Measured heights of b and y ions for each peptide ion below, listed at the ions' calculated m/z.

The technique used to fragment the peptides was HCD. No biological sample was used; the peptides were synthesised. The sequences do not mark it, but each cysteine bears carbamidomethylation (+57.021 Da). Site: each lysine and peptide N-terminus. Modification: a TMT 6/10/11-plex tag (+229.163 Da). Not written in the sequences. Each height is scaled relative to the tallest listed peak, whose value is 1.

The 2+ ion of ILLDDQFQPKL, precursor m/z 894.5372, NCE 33
343.2543/0.48 "b1"
456.3383/0.39 "b2"
489.3598/0.08 "y2"
569.4224/0.24 "b3"
586.4125/1.00 "y3"
684.4493/0.41 "b4"
714.4711/0.20 "y4"
799.4763/0.43 "b5"
828.9899/0.53 "b10^2+"
861.5396/0.08 "y5"
927.5349/0.15 "b6"
989.5981/0.23 "y6"
1074.6033/0.15 "b7"
1104.6251/0.23 "y7"
1202.6619/0.36 "b8"
1219.6520/0.12 "y8"
1332.7361/0.13 "y9"
1445.8202/0.16 "y10"

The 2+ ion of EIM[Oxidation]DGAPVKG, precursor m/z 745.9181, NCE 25
359.2128/0.31 "b1"
433.2972/0.15 "y2"
472.2969/0.23 "b2"
619.3323/0.12 "b3"
629.4184/0.44 "y4"
708.4020/0.55 "b9^2+"
734.3592/0.75 "b4"
757.4769/1.00 "y6"
862.4178/0.26 "b6"
872.5039/0.14 "y7"
1019.5393/0.08 "y8"
1058.5389/0.06 "b8"
1132.6234/0.06 "y9"

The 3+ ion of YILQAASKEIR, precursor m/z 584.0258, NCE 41
175.1190/1.00 "y1"
288.2030/1.00 "y2"
393.2336/0.79 "b1"
417.2456/0.03 "y3"
431.2714/0.03 "y5^2+"
502.3085/0.08 "y7^2+"
506.3176/0.87 "b2"
566.3378/0.08 "y8^2+"
619.4017/0.68 "b3"
622.8798/0.27 "y9^2+"
667.4158/0.11 "b8^2+"
679.4219/0.30 "y10^2+"
731.9371/0.48 "b9^2+"
747.4603/0.35 "b4"
774.5035/0.06 "y4"
788.4792/0.17 "b10^2+"
818.4974/0.24 "b5"
861.5355/0.11 "y5"
889.5345/0.13 "b6"
932.5726/0.14 "y6"
976.5665/0.10 "b7"
1003.6097/0.27 "y7"
1131.6683/0.27 "y8"
1244.7524/0.25 "y9"
1357.8364/0.06 "y10"

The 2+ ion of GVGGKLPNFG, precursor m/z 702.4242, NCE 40
223.1077/0.07 "y2"
287.1917/0.65 "b1"
337.1506/0.06 "y3"
386.2601/0.49 "b2"
429.2841/1.00 "b5^2+"
434.2034/0.29 "y4"
443.2816/0.21 "b3"
485.8261/0.90 "b6^2+"
500.3030/0.25 "b4"
534.3525/0.05 "b7^2+"
547.2875/0.10 "y5"
591.3740/0.69 "b8^2+"
664.9082/0.08 "b9^2+"
857.5609/0.22 "b5"
904.5453/0.03 "y6"
961.5668/0.05 "y7"
970.6450/0.04 "b6"
1018.5883/0.14 "y8"
1117.6567/0.05 "y9"

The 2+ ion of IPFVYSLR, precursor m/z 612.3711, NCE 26
175.1190/0.12 "y1"
343.2543/0.78 "b1"
441.2476/0.03 "y7^2+"
538.2984/0.01 "y4"
587.3754/0.02 "b3"
686.4438/0.07 "b4"
784.4352/0.01 "y6"
849.5072/0.04 "b5"
881.4880/1.00 "y7"
936.5392/0.06 "b6"
1049.6233/0.06 "b7"

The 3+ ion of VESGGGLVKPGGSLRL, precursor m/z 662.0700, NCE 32
643.3976/1.00 "b9^2+"
699.4148/0.33 "y7"
763.9644/0.17 "y14^2+"
828.4857/0.33 "y15^2+"

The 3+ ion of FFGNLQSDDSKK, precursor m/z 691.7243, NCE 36
367.2704/0.04 "y2^2+"
376.2757/0.25 "y1"
377.2386/0.45 "b1"
410.7865/1.00 "y3^2+"
468.2999/0.59 "y4^2+"
524.3070/0.21 "b2"
525.8134/0.06 "y5^2+"
569.3294/0.11 "y6^2+"
581.3285/0.13 "b3"
633.3587/0.09 "y7^2+"
689.9008/0.10 "y8^2+"
695.3714/0.36 "b4"
733.5336/0.03 "y2"
746.9222/0.06 "y9^2+"
775.4329/0.23 "y10^2+"
808.4555/0.17 "b5"
820.5657/0.14 "y3"
848.9672/0.33 "y11^2+"
935.5926/0.08 "y4"
936.5141/0.13 "b6"
1023.5461/0.03 "b7"
1050.6195/0.06 "y5"
1137.6516/0.17 "y6"
1138.5730/0.22 "b8"
1253.6000/0.25 "b9"
1265.7102/0.06 "y7"
1340.6320/0.02 "b10"
1378.7942/0.02 "y8"
1549.8586/0.01 "y10"

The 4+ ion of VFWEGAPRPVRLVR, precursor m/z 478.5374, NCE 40
175.1190/0.49 "y1"
274.1874/0.06 "y2"
329.2386/0.79 "b1"
331.5540/0.07 "y8^3+"
355.2331/0.02 "y9^3+"
370.2505/0.19 "y6^2+"
374.2402/0.47 "y10^3+"
387.2714/0.12 "y3"
417.2544/0.02 "y11^3+"
476.3070/1.00 "b2"
479.2809/0.09 "y12^3+"
496.8274/0.07 "y8^2+"
508.9594/0.04 "b11^3+"
528.3037/0.09 "y13^3+"
532.3460/0.02 "y9^2+"
560.8568/0.18 "y10^2+"
625.3780/0.15 "y11^2+"
662.3864/0.39 "b3"
684.8849/0.01 "b10^2+"
718.4177/0.13 "y12^2+"
739.4937/0.07 "y6"
762.9355/0.04 "b11^2+"
791.4290/0.11 "b4"
791.9519/0.13 "y13^2+"
848.4504/0.11 "b5"
919.4875/0.02 "b6"

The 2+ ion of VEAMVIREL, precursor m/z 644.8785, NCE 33
132.1019/0.07 "y1"
261.1445/0.07 "y2"
329.2386/0.61 "b1"
417.2456/0.11 "y3"
458.2812/0.46 "b2"
514.8098/1.00 "b7^2+"
529.3184/0.25 "b3"
530.3297/0.14 "y4"
579.3311/0.61 "b8^2+"
629.3981/0.14 "y5"
660.3588/0.64 "b4"
759.4272/1.00 "b5"
760.4386/0.32 "y6"
831.4757/0.46 "y7"
872.5113/0.36 "b6"
960.5182/0.64 "y8"